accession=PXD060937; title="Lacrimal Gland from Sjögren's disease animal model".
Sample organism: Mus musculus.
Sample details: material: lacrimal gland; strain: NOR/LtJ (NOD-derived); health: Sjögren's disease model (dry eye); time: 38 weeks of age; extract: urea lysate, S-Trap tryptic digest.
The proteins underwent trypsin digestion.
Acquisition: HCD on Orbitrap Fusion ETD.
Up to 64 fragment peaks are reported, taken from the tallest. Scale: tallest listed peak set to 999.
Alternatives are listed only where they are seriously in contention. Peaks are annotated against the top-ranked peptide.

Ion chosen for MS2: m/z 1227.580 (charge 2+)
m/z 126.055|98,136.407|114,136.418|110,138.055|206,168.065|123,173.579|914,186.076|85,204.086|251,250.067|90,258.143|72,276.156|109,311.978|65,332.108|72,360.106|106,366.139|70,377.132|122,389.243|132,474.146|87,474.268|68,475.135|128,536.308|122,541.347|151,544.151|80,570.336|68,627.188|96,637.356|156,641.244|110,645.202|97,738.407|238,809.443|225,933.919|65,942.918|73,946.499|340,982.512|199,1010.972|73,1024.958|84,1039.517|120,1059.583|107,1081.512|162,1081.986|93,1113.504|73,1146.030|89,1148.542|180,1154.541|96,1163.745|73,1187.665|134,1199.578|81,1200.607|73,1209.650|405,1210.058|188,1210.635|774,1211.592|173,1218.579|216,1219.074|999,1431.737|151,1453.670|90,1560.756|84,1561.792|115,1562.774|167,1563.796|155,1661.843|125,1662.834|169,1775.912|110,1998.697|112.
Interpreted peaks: 276.156: y2, 389.243: y3, 536.308: y4, 637.356: y5, 738.407: y6, 809.443: y7, 946.499: y8, 1059.583: y9, 1431.737: y12, 1661.843: y14, 1039.517: y18 2+, 377.132: b3, 1154.541: b20 2+, 258.143: y2-H2O, 360.106: b3-NH3, 474.146: b4-H2O, 475.135: b4-NH3, 1024.958: b18-NH3 2+, 250.067: a2, 1218.579: p-H2O 2+, 1219.074: p-NH3 2+, 1662.834: y14 isotope
Proposed peptide: QC[Methylthio]VDSTLTEEDKIHATTFIEK (almost certain)
Modifications: methylthio (MMTS) blocking on C2 | Neutral mass: 2453.145 Da